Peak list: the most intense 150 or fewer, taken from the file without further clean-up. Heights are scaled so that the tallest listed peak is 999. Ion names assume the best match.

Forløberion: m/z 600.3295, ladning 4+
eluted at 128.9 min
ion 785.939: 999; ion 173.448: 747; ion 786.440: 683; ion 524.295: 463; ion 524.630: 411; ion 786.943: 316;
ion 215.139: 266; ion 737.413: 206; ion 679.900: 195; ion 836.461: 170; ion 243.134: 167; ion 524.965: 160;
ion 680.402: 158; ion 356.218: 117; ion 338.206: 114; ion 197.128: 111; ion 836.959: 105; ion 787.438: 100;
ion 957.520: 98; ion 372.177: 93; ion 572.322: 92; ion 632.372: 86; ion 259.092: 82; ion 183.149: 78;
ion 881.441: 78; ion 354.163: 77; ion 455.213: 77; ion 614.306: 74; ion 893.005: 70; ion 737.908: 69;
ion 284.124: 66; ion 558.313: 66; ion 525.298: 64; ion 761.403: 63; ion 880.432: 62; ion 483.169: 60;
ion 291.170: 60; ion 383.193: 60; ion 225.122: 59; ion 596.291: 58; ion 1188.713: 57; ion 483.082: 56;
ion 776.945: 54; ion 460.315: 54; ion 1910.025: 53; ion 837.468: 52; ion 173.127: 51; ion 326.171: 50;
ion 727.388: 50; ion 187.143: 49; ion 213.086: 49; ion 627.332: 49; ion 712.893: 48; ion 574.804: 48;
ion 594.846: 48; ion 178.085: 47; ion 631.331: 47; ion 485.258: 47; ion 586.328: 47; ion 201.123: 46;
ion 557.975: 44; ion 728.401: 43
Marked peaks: y4 460.315, y10(2+) 594.846, y12(2+) 679.900, y13(2+) 737.413, y14(2+) 785.939, y14(3+) 524.295, y15(2+) 836.461, y15(3+) 557.975, y16(2+) 893.005, y17(2+) 957.520, b2 243.134, b3 356.218, b4 485.258, b5 614.306, b6 727.388, y5-NH3 558.313, y10-NH3(2+) 586.328, y13-H2O(2+) 728.401, b2-H2O 225.122, b3-H2O 338.206, b5-H2O 596.291, a2 215.139, internal-PD 213.086, internal-EE 259.092, internal-PDA 284.124, internal-LEE-H2O 354.163, internal-LEE 372.177, internal-PDAV 383.193, y14(3+)+i 524.630, y14(3+)+2i 524.965, y14(3+)+3i 525.298, y12(2+)+i 680.402, y14(2+)+i 786.440, y14(2+)+2i 786.943, y14(2+)+3i 787.438, y15(2+)+i 836.959, y15(2+)+2i 837.468
Assignment: ELLEELTPDAVEEKVKDTLVK - very high
Modifications: none; Error: -0.1 ppm; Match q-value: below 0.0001; Protein's organism: [Clostridium] asparagiforme; Neutral mass: 2397.289 Da; Order not fixed by the main ion series: E1-L2, A10-V11, E12-D17, T18-K21

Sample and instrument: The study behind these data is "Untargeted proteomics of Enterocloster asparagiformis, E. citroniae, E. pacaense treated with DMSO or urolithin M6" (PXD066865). Conditions of this sample: material: cell lysate; treatment: vehicle (DMSO); time: 4 h. The enzyme used for digestion was trypsin. Acquisition instrument: Orbitrap Fusion.